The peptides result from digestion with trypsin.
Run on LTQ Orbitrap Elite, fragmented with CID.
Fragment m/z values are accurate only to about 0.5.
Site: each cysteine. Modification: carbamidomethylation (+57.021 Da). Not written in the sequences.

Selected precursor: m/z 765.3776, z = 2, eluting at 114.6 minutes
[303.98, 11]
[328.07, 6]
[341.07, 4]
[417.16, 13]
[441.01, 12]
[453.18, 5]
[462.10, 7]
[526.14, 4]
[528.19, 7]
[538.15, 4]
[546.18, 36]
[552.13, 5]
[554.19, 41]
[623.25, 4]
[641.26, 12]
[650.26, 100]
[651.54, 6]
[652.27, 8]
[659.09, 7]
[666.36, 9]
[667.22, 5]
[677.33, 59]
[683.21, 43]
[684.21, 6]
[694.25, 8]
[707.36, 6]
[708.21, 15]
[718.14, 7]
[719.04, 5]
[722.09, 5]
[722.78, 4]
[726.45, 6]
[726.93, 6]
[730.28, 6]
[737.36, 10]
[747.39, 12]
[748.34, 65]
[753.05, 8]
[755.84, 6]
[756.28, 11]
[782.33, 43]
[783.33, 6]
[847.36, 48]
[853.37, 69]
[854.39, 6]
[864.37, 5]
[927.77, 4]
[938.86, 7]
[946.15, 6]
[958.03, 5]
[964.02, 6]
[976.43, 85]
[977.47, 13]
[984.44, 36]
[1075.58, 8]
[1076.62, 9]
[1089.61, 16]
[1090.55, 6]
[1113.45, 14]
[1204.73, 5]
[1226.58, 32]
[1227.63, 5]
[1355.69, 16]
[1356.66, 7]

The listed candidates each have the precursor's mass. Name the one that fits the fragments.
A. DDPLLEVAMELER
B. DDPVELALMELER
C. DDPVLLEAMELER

A

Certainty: 99%
Ions assigned:
650.26 y11²⁺
976.43 y8
853.37 b8
748.34 y6
677.33 y5
847.36 y7
782.33 b7
683.21 b6
554.19 b5
546.18 y4
984.44 b9
1226.58 b11
1089.61 y9
1355.69 b12
708.21 y12²⁺
1113.45 b10
977.47 y8+i
417.16 y3
641.26 y11-H2O²⁺
441.01 b4
756.28 prec-H2O²⁺
303.98 y2
1356.66 b12+i
528.19 y4-H2O
854.39 b8+i
783.33 b7+i
684.21 b6+i
730.28 y6-H2O
328.07 b3
1090.55 y9+i
1227.63 b11+i
526.14 a5